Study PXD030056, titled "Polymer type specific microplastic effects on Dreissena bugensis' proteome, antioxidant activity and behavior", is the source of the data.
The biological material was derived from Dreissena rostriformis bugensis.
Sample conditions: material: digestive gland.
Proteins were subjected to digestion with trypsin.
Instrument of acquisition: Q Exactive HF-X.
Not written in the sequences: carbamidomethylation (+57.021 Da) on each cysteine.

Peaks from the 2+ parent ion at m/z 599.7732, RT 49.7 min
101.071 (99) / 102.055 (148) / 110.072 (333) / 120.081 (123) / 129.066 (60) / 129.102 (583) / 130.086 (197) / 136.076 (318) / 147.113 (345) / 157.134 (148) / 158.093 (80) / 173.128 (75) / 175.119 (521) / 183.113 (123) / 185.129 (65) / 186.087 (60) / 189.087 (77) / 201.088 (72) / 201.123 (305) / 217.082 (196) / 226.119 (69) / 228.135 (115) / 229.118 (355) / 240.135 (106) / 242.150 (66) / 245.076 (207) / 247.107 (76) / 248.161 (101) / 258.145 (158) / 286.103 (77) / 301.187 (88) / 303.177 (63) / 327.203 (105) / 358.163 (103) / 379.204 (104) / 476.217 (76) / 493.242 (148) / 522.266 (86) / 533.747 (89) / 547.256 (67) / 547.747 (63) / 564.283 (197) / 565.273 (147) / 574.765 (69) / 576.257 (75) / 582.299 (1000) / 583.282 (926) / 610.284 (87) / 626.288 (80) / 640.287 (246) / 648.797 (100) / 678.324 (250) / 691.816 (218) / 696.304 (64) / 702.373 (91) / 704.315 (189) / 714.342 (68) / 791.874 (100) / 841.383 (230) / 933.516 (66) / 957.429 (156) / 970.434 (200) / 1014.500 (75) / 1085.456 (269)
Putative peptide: IDEYNANMTK
Posterior probability: 0.99
Modifications: none
Calculated mass: 1197.5336 Da
Precursor mass error: -1.5 ppm
Explained intensity: 36%
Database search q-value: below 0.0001
Source protein: Laminin subunit beta-1 (DPMN_004230, A0A9D4RVI1)
Residues whose order the peaks leave open: none
Assignments:
102.055 E immonium
129.102 y1-H2O
130.086 y1-NH3
136.076 Y immonium
147.113 y1
201.123 a2
229.118 b2
248.161 y2
358.163 b3
379.204 y3
476.217 y4-NH3
493.242 y4
547.256 y5-NH3
564.283 y5
678.324 y6
841.383 y7
970.434 y8
1085.456 y9